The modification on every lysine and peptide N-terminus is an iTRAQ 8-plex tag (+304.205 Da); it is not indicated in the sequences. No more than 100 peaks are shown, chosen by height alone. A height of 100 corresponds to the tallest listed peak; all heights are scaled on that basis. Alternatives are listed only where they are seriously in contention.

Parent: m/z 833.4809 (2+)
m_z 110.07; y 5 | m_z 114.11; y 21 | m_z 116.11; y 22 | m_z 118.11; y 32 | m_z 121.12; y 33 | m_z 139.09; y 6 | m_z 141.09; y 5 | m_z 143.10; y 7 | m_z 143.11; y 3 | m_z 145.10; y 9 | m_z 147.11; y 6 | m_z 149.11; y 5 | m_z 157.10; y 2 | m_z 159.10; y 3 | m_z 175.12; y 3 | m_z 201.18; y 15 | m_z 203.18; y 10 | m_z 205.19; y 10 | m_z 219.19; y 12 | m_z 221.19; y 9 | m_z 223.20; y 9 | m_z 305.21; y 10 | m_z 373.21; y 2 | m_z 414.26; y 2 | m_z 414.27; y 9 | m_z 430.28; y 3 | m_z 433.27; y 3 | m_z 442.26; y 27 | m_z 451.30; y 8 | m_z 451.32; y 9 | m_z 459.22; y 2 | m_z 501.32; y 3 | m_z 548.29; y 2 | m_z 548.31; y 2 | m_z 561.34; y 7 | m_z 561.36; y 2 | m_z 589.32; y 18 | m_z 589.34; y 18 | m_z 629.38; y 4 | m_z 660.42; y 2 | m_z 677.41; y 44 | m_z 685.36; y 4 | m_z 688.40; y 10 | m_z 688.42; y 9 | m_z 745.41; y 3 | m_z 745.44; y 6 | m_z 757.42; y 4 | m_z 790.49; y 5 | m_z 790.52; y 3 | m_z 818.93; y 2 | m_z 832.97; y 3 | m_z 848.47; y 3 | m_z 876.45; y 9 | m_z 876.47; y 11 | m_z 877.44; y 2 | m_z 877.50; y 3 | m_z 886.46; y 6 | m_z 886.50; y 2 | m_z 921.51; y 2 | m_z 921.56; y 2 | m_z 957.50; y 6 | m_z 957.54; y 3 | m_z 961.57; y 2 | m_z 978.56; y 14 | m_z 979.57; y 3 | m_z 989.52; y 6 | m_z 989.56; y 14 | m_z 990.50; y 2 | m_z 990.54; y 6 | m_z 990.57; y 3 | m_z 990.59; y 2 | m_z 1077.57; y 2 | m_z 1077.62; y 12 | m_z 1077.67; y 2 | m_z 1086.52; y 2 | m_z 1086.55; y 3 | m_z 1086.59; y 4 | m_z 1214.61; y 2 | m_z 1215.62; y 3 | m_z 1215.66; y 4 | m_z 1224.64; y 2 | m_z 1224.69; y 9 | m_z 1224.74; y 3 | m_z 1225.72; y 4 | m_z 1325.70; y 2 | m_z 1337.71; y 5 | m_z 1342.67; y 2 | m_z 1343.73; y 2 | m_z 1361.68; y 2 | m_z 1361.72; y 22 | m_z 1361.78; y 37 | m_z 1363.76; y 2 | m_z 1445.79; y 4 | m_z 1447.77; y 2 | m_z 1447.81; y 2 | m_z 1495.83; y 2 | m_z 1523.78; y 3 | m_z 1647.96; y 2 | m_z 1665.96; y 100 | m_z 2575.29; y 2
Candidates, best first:
1) HFVGMLPEK: almost certain, 99%
Modified residues: only the fixed ones
Molecular formula: C63[13C]14H124N18[15N]2O18S
Theoretical neutral mass: 1664.9534 Da
Error: -3.7 ppm
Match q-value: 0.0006
Protein match: ADF-H domain-containing protein (DSTN, A0ABI7VVZ3)
Location: 87-95
Species: Felis catus
Order not shown by the fragments: none
Annotation:
y1: 451.32
y3: 677.41
y4: 790.49
y6: 978.56
y7: 1077.62
y8: 1224.69
b1: 442.26
b2: 589.34
b3: 688.42
b4: 745.44
b4(2+): 373.21
b5: 876.47
b6: 989.56
b7: 1086.59
b8: 1215.66
a1: 414.27
a2: 561.34
a3: 660.42
a5: 848.47
precursor: 1665.96
immonium H: 110.07
whole tag: 305.21
reporter: 114.11
reporter: 116.11
reporter: 118.11
reporter: 121.12

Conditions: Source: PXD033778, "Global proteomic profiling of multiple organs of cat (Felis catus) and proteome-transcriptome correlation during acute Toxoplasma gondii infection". The biological source of the sample is Felis catus. Experimental condition: time: 7 days post-infection. Proteolysis: trypsin. Instrument of acquisition: TripleTOF 5600.